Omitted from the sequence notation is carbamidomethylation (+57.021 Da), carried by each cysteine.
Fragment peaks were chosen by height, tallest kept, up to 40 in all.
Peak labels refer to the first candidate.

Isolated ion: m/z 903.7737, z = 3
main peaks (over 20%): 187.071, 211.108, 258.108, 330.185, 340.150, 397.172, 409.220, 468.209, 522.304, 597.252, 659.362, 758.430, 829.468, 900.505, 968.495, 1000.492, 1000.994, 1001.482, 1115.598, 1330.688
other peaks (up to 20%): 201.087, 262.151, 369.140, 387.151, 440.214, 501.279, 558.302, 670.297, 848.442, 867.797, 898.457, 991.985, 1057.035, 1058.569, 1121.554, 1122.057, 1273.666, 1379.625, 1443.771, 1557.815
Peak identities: 262.15 is y2; 409.22 is y3; 522.30 is y4; 659.36 is y5; 330.19 is y5++; 758.43 is y6; 829.47 is y7; 900.51 is y8; 501.28 is y9++; 1058.57 is y10; 1115.60 is y11; 558.30 is y11++; 1273.67 is y13; 1330.69 is y14; 1443.77 is y15; 1557.82 is y16; 898.46 is y18++; 1000.49 is y20++; 1057.04 is y21++; 1121.55 is y22++; 211.11 is b2; 340.15 is b3; 397.17 is b4; 468.21 is b5; 597.25 is b6; 1379.63 is b13; 968.50 is y20-CH4SO++; 991.99 is y20-NH3++; 440.21 is a5; 187.07 is EG internal; 201.09 is AE internal; 258.11 is EGA internal; 387.15 is EGAE internal; 1000.99 is y20++ 13C; 1122.06 is y22++ 13C
Candidates: {"(-17.03)-QVEGAEIGM(+15.99)THNIGGTGGTAAVHIFSR": "99%"}
Explained intensity: 93%; Backbone bonds with an ion: 21 of 26; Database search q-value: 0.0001; Organism: Methanothermobacter thermautotrophicus; Precursor neutral mass: 2708.299 Da

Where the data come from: Experimental condition: organism: SEM1b microbial consortium (Ruminiclostridium thermocellum, Coprothermobacter proteolyticus, Methanothermobacter thermautotrophicus and others); material: cells from culture; medium: spruce cellulose medium; time: 23 h. The enzyme used for digestion was trypsin. Peptides were fragmented with HCD and the spectra were recorded on Q Exactive.